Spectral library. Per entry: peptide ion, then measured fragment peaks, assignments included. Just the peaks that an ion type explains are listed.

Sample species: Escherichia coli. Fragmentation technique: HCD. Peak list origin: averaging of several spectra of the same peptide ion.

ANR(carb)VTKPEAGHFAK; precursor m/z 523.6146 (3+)
110.072 169 immonium H
120.081 460 immonium F
129.102 999 y1-H2O
130.086 250 y1-NH3
147.113 332 y1
195.088 57 int GH
199.108 121 int PE-CO
200.140 80 y2-H2O
218.150 195 y2
227.102 138 int PE
230.151 65 int TK
365.218 92 y3
385.194 157 b3
428.720 492 y8++
484.264 66 b4
492.222 106 int PEAGH
517.941 62 precursor-NH3+++
518.280 80 precursor-NH3+++ isotope
557.316 59 a5
559.300 76 y5
567.305 126 b5-H2O
585.312 244 b5
602.813 678 b11++
630.336 254 y6
639.289 101 int PEAGHF
676.352 163 b12++
711.861 98 b13++
712.364 118 b13++ isotope
713.404 583 b6
759.378 197 y7
856.428 299 y8
Chance of being right: 99%

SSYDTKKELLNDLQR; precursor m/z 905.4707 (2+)
136.076 160 immonium Y
175.120 260 y1
230.152 180 int TK
320.125 121 b3-H2O
380.145 89 int YDT
416.262 338 y3
453.161 178 b4
531.286 119 y4
554.211 170 b5
628.870 153 y10++
645.329 221 y5
670.392 89 y11-H2O++
679.395 363 y11++
682.315 141 b6
736.909 150 y12++
737.421 81 y12++ isotope
758.416 272 y6
792.399 100 b7-H2O
810.408 123 b7
818.428 165 b14++
871.505 313 y7
896.468 436 precursor-H2O++
939.455 112 b8
982.529 119 y8-H2O
1000.548 605 y8
1052.535 93 b9
1128.637 999 y9
1256.726 145 y10
1357.775 119 y11
1394.693 123 b12
Chance of being right: 99%